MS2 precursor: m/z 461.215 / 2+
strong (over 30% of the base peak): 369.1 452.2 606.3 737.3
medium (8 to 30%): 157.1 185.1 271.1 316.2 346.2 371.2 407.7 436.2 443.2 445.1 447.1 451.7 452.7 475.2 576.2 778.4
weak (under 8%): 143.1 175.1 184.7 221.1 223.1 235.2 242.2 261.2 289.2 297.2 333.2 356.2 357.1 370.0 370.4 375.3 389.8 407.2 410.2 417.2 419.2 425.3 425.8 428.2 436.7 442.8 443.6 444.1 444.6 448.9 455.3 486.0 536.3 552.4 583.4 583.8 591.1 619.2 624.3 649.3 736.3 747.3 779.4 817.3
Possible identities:
- AIMMEGNR (prob. 99%)
Elemental formula: C36H64N12O12S2; Calculated mass: 920.4208 Da; Bond coverage: 6 of 7; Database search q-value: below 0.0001; Protein match: cGMP-dependent protein kinase (AB1Y20_009319, A0AB34K408); Location: 196-203; Measured neutral mass: 920.415 Da
Identified fragments:
y_1	175.1
y_2	289.2
y_3	346.2
y_4	475.2
y_5	606.3
y_6	737.3
y_6++	369.1
b_2	185.1
b_3	316.2
b_4	447.1
b_5	576.2
b_7	747.3
y_2-H2O	271.1
a_4	419.2
a_2 or y_1-H2O	157.1
precursor-H2O++	452.2

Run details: The biological source of the sample is Prymnesium parvum. Recorded for this sample: strain: 12B1; material: lyophilized cell pellet; extract: tryptic peptides (urea/SDS lysate). The proteins had been digested by trypsin. Peptides were fragmented with CID and the spectra were recorded on Orbitrap Fusion. The fragment scans are low resolution (about ±0.5 m/z).